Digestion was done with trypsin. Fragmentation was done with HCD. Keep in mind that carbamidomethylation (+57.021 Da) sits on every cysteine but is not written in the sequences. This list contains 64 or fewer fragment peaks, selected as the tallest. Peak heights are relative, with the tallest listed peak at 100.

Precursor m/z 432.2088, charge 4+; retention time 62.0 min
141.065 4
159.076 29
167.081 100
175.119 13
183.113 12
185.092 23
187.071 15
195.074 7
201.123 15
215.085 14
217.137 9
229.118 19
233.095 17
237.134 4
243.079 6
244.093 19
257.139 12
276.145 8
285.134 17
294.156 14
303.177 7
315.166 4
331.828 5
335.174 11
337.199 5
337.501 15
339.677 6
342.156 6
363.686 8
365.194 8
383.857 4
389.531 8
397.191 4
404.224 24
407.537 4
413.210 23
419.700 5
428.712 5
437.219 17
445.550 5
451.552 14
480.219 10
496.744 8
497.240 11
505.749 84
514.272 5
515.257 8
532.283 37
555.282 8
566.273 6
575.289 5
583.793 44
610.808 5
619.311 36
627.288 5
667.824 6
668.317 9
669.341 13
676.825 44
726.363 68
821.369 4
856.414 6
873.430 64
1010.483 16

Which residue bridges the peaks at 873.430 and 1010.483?
A residue mass of 137.059, that of histidine (H), matches the observed gap of 137.053.

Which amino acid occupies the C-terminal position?
Arginine, R.

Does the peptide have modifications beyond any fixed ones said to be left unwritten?
No modification to report.

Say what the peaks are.
175.12 [y1], 303.18 [y2], 404.22 [y3], 532.28 [y4], 669.34 [y5], 335.17 [y5^2], 726.36 [y6], 363.69 [y6^2], 873.43 [y7], 437.22 [y7^2], 1010.48 [y8], 505.75 [y8^2], 337.50 [y8^3], 555.28 [y9^2], 583.79 [y10^2], 389.53 [y10^3], 619.31 [y11^2], 413.21 [y11^3], 676.83 [y12^2], 451.55 [y12^3], 514.27 [y4-18], 515.26 [y4-17], 496.74 [y8-18^2], 497.24 [y8-17^2], 667.82 [y12-18^2], 668.32 [y12-17^2], 243.08 [b2-18], 233.10 [a2], 159.08 [DA-28 internal], 187.07 [DA internal], 201.12 [LD-28 internal], 229.12 [LD internal], 237.13 [VH internal], 244.09 [DAG internal], 257.14 [HF-28 internal], 285.13 [HF internal], 294.16 [GVH internal], 342.16 [HFG internal], 365.19 [AGVH internal]

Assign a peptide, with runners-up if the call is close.
EMLDAGVHFGHQTQR
Confidence: confident
Lower-ranked matches: none

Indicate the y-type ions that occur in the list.
y1, y2, y3, y4, y5, y6, y7, y8, y9, y10, y11 and y12.

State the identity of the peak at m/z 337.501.
The identity of the m/z 337.501 peak is y8^3: the last 8 residues (HFGHQTQR), charge 3+.